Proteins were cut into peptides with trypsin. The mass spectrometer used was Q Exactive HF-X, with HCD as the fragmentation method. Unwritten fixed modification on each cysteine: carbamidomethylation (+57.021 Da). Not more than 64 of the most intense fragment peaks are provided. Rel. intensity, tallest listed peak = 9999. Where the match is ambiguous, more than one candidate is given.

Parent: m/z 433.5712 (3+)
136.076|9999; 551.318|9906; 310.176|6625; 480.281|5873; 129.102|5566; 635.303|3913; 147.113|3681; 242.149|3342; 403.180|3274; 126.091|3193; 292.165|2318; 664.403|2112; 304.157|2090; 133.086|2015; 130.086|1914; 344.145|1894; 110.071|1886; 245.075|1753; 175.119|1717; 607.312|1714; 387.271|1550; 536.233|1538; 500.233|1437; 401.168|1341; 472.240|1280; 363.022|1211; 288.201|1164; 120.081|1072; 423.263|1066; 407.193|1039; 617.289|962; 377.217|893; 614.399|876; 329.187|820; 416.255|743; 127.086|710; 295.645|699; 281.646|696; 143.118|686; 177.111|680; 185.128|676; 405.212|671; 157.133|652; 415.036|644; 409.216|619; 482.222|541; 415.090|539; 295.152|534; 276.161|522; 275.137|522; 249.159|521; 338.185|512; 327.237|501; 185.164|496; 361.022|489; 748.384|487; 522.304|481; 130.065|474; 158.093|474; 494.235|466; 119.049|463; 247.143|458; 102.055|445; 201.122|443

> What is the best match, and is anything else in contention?
1) YKDEVIAGLYK | firm

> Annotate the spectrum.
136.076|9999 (immonium Y); 551.318|9906 (y5); 310.176|6625 (y2); 480.281|5873 (y4); 129.102|5566 (y1-H2O); 635.303|3913 (b5); 147.113|3681 (y1); 242.149|3342 (internal IAG); 403.180|3274 (?); 126.091|3193 (?); 292.165|2318 (b2); 664.403|2112 (y6); 304.157|2090 (?); 133.086|2015 (?); 130.086|1914 (y1-NH3); 344.145|1894 (internal DEV); 110.071|1886 (?); 245.075|1753 (internal DE); 175.119|1717 (?); 607.312|1714 (a5); 387.271|1550 (?); 536.233|1538 (b4); 500.233|1437 (?); 401.168|1341 (?); 472.240|1280 (internal KDEV); 363.022|1211 (?); 288.201|1164 (?); 120.081|1072 (?); 423.263|1066 (y3); 407.193|1039 (b3); 617.289|962 (b5-H2O); 377.217|893 (?); 614.399|876 (?); 329.187|820 (?); 416.255|743 (?); 127.086|710 (?); 295.645|699 (?); 281.646|696 (?); 143.118|686 (?); 177.111|680 (?); 185.128|676 (internal IA); 405.212|671 (internal AGLY); 157.133|652 (internal IA-CO); 415.036|644 (?); 409.216|619 (?); 482.222|541 (?); 415.090|539 (?); 295.152|534 (?); 276.161|522 (y5^2+); 275.137|522 (b2-NH3); 249.159|521 (?); 338.185|512 (?); 327.237|501 (?); 185.164|496 (?); 361.022|489 (?); 748.384|487 (b6); 522.304|481 (?); 130.065|474 (?); 158.093|474 (?); 494.235|466 (?); 119.049|463 (?); 247.143|458 (?); 102.055|445 (immonium E); 201.122|443 (?)